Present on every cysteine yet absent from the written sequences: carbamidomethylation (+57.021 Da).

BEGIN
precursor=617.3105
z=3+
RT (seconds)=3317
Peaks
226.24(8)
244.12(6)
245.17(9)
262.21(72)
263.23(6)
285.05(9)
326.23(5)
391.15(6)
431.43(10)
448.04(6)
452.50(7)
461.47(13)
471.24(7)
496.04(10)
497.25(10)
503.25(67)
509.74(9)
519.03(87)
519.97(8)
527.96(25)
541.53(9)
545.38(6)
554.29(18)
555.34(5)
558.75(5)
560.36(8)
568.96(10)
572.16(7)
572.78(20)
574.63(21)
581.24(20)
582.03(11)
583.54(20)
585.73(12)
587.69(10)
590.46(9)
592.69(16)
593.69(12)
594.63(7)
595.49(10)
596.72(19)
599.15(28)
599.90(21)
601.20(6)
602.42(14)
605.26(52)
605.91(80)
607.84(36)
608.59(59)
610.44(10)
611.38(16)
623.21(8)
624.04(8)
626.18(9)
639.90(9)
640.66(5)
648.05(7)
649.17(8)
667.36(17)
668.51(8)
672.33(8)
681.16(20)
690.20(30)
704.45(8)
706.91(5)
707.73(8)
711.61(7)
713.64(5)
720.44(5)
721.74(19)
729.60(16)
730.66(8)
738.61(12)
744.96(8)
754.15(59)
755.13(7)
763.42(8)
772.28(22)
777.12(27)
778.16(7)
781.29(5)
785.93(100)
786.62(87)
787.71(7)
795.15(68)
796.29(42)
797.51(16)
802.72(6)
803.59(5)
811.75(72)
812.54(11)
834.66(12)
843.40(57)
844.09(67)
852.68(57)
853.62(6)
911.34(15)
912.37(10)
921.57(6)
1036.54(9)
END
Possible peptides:
1. EVDKRPTIDEIYEDK (confidence 99%)
Mods: none
Chemical formula: C80H128N20O30
Theoretical neutral mass: 1848.9105 Da
Mass error: -0.5 ppm
Intensity explained: 36%
Bond coverage: 10 of 14
Protein's organism: Saccharomyces cerevisiae
Neutral mass: 1848.910 Da
Fragment annotation: 785.93 b13-H2O²⁺, 262.21 y2, 811.75 y13²⁺, 795.15 b13²⁺, 503.25 y12³⁺, 754.15 y12²⁺, 852.68 b14²⁺, 843.40 b14-H2O²⁺, 690.20 y11²⁺, 527.96 b9²⁺, 554.29 y4, 667.36 y5, 592.69 b10²⁺, 911.34 y7, 912.37 y7 iso1, 541.53 y13³⁺, 668.51 y5 iso1, 244.12 y2-H2O, 391.15 y3, 326.23 b3-H2O, 555.34 y4 iso1

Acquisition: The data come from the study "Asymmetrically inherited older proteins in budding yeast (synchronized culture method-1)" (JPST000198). Source species: Saccharomyces cerevisiae. Alpha-factor G1 arrest, one synchronized cycle with stable isotope amino acid pulse labelling of new proteins, separation of mother and daughter cells, protein fractionation into up to 24 fractions, LC-MS/MS on LTQ Orbitrap. Conditions of this sample: material: daughter cells; treatment: alpha-factor synchronization; time: one cell cycle after G1 release; fraction: fraction 3. The protease used was trypsin. The instrument in this experiment was LTQ Orbitrap. Fragments were measured at unit resolution, so match them within 0.5 m/z.